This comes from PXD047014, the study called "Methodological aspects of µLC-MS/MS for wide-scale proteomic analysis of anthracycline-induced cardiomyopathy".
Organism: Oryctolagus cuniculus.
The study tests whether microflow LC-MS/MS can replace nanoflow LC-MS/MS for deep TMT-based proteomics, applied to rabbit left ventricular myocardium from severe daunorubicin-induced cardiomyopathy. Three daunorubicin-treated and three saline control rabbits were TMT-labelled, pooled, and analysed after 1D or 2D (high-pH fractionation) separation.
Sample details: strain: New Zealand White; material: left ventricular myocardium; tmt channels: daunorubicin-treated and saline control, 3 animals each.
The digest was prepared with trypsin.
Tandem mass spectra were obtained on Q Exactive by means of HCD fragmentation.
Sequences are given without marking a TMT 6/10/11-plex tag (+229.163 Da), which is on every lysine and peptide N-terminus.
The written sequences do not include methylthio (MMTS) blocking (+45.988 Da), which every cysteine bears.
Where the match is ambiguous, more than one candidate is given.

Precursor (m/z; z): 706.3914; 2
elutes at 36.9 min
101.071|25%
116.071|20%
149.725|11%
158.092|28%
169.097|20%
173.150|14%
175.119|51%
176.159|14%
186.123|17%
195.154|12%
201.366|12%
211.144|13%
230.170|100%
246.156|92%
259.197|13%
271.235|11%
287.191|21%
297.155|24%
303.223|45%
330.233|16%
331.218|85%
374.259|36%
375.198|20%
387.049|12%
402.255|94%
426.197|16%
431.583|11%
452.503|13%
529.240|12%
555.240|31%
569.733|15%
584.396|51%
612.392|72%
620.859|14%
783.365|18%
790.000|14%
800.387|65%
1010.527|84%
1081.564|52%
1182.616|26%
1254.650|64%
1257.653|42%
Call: TAPLPAQEEAR
Probability correct: 99%
Modified residues: only the fixed ones
Chemical formula: C58[13C]4H103N16[15N]O20
Theoretical neutral mass: 1410.7670 Da
Error: +0.9 ppm
Explained intensity: 73%
Bonds covered: 6 of 10
Protein: NAD-dependent protein deacetylase sirtuin-2 (SIRT2, G1TWQ3)
Precursor neutral mass: 1410.768 Da
Identified fragments:
cleaved tag: 230.170
b(2)+: 402.255
y(2)+: 246.156
b(1)+: 331.218
y(9)+: 1010.527
b(4)+: 612.392
y(7)+: 800.387
y(10)+: 1081.564
a(4)+: 584.396
y(1)+: 175.119
a(1)+: 303.223
a(2)+: 374.259
int PAQEE: 555.240
y(1)-NH3+: 158.092
Q immonium: 101.071
int PAQ: 297.155
int AP: 169.097
y(3)+: 375.198
y(7)-NH3+: 783.365
int PAQE: 426.197
int PL: 211.144